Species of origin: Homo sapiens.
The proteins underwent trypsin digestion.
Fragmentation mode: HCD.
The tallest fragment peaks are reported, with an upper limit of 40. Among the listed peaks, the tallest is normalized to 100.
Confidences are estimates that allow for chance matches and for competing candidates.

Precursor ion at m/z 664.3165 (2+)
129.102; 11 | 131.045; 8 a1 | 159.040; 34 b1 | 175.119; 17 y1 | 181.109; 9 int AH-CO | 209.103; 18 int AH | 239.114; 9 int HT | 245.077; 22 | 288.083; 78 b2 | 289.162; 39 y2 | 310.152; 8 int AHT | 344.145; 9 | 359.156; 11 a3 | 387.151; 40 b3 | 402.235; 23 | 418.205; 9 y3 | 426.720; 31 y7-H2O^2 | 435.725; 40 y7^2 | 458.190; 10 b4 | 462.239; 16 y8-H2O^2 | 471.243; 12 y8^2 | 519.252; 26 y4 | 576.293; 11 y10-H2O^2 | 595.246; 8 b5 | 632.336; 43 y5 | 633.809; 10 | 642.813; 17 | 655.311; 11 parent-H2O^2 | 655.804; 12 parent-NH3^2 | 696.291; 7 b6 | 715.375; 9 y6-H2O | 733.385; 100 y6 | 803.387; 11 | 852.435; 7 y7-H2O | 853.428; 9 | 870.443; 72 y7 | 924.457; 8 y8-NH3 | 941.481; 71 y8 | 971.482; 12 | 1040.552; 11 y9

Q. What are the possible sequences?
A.
1. [+43.0058]-DEVAHTLTENR (high, 99%)

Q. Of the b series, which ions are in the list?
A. b1, b2, b3, b4, b5 and b6.

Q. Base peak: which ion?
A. The peak at m/z 733.385 is y6: the last 6 residues (TLTENR), charge 1+.

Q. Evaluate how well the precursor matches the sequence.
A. The calculated value is m/z 664.3155, and the resulting error is +1.5 ppm.